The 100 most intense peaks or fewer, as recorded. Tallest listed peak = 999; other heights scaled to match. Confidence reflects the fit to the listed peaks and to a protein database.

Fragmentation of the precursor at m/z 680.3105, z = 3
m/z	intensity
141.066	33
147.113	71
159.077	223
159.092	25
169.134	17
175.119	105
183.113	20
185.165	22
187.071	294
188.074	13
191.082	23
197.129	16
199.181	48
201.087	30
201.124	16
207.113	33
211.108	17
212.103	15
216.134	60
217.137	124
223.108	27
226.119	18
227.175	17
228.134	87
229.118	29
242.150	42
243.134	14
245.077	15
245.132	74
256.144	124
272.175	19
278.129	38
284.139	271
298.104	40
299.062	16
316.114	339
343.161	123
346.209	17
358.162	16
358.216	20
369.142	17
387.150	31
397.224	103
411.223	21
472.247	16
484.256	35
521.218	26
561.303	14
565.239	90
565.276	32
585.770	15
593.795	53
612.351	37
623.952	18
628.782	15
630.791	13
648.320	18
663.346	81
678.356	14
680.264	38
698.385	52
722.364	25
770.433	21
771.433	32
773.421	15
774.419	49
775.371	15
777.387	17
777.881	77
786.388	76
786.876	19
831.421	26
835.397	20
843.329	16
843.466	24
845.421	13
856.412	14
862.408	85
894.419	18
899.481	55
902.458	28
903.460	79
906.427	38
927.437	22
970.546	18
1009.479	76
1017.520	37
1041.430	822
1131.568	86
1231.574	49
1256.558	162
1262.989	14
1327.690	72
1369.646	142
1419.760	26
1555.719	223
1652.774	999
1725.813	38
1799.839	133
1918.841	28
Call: DAEAPWLSKPTYDSAECR, 0.99
Mass error: -0.3 ppm
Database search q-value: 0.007
Observed mass: 2037.910 Da
Ions assigned: 1652.774 (y14) | 1041.430 (y9) | 316.114 (b3) | 187.071 (b2) | 284.139 (int(PW)) | 159.077 (a2) | 1555.719 (y13) | 1256.558 (y11) | 1369.646 (y12) | 256.144 (int(PW-CO)) | 175.119 (y1) | 397.224 (int(PWL)) | 565.239 (y5) | 862.408 (y15^2) | 216.134 (int(SK)) | 298.104 (b3-H2O) | 278.129 (y2) | 612.351 (int(PWLSK)) | 484.256 (int(PWLS)) | 387.150 (b4) | 201.087 (int(AE)) | 521.218 (y9^2) | 159.092 (imm W) | 183.113 (int(LS-H2O)) | 369.142 (b4-H2O) | 201.124 (int(LS)) | 843.329 (y7) | 628.782 (y11^2) | 188.074 (b2 isotope)

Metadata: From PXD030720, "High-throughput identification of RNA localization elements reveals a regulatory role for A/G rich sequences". Organism(s): Mus musculus. Experimental condition: material: RNA pull-down eluate from differentiated neuronal cell lysate; extract: desthiobiotinylated RNA affinity purification. The digest was prepared with trypsin. Source instrument: Q Exactive HF. Note that fragments of known charge are reported as if singly charged.